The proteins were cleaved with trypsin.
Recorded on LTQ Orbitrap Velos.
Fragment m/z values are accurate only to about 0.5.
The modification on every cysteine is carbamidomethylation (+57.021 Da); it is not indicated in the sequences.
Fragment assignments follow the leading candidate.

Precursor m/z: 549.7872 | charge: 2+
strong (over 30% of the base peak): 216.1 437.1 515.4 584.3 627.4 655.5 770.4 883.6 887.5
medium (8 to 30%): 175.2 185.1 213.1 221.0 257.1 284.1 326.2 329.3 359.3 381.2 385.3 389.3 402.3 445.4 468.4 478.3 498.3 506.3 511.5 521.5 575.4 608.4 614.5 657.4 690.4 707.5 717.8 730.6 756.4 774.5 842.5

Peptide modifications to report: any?
Modifications to report: none.

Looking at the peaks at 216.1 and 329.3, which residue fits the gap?
The gap is 113.2, which matches leucine or isoleucine (L/I), residue mass 113.1.

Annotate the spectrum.
y1 175.2, b2 216.1, b3 329.3, y3 437.1, b5-NH3 498.3, b5 515.4, y4 584.3, y5 655.5, y6 770.4, y7 883.6

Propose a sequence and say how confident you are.
TNLDAFYVR - near certain

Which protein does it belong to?
AP complex subunit beta (CGC21_38765, A0A3Q8IK57), residues 334 to 342; it is shared, with other genes numbering 1.

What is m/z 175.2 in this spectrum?
m/z 175.2 is assigned as y1, that is, the last residue (R), charge 1+.